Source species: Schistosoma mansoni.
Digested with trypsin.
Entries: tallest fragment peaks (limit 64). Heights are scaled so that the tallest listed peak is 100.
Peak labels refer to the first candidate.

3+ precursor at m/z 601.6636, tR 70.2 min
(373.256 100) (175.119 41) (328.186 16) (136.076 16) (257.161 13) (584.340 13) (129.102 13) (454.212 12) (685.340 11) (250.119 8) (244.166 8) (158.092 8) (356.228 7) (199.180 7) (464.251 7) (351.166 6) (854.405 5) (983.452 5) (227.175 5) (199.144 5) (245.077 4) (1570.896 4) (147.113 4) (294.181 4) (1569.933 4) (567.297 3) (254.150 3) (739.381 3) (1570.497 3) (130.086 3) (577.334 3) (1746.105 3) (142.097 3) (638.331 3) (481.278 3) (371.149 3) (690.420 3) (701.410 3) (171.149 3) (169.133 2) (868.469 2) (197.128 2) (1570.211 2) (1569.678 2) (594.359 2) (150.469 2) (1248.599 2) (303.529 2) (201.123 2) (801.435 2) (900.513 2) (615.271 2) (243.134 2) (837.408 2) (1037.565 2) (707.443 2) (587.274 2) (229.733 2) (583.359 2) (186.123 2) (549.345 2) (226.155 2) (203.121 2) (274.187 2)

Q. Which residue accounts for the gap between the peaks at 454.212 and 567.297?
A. The interval measures 113.085 and matches leucine or isoleucine (L/I), residue mass 113.084.

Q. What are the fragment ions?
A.
129.102 y1-H2O
130.086 y1-NH3
147.113 y1
199.180 a2
227.175 b2
294.181 y2
454.212 y3
567.297 y4
577.334 b6-NH3
594.359 b6
638.331 y5
690.420 b7-NH3
707.443 b7
739.381 y6
854.405 y7
983.452 y8

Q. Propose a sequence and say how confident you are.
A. IINGPVLIEDTALC[Carbamidomethyl]FK
Confidence: very strong
Lower-ranked matches: none in contention

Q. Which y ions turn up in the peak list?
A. y1, y2, y3, y4, y5, y6, y7 and y8.